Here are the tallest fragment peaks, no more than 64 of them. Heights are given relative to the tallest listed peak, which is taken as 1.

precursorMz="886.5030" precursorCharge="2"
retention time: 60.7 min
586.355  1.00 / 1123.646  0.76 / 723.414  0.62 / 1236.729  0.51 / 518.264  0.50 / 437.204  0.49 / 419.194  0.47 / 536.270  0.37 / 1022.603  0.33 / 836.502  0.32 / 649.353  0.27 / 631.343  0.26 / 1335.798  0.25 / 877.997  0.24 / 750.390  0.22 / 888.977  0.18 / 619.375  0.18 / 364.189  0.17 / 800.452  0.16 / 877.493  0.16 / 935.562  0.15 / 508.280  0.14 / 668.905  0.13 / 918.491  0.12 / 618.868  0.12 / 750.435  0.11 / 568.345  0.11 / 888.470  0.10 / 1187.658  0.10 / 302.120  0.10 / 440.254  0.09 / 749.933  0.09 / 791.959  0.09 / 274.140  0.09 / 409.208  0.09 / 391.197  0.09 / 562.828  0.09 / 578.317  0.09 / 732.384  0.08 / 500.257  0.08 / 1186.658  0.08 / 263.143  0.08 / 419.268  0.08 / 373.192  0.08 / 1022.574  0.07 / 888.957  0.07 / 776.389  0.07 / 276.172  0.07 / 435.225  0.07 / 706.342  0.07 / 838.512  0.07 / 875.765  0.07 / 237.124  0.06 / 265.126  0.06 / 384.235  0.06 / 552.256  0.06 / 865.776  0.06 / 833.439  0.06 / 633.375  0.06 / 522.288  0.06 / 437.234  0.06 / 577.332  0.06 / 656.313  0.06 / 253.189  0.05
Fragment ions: y_5 586.355 | y_6 +H 723.414 | y_7 +I 836.502 | y_8 +V 935.562 | y_9 +S 1022.603 | y_10 +T 1123.646 | y_11 +I 1236.729 | y_11++ 618.868 | y_12 +V 1335.798 | y_13++ +Y 749.933 | y_14++ +T 800.452 | b_3 +TAT 274.140 | b_4 +Y 437.204 | b_5 +V 536.270 | b_6 +I 649.353 | y_5-H2O 568.345 | b_4-H2O 419.194 | b_5-H2O 518.264 | b_6-H2O 631.343 | b_7-H2O 732.384 | b_9-H2O 918.491 | a_4 409.208 | a_5 508.280 | parent-H2O++ 877.493 | TYV internal 364.189 | ATYV internal 435.225 | y_11++ isotope 619.375 | y_13++ isotope 750.435 | parent-H2O++ isotope 877.997
Proposed peptides:
* TATYVITSVIHPLTQK - 0.99
Mods: none
Explained intensity: 74%
Cleavages seen: 10 of 15
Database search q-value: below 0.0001
Measured neutral mass: 1770.991 Da

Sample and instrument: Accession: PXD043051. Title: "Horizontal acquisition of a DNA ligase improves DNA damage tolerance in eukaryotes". Sample organism: Adineta vaga. Sample details: material: whole animal soluble protein extract. The digestion used trypsin. Instrument = timsTOF Pro.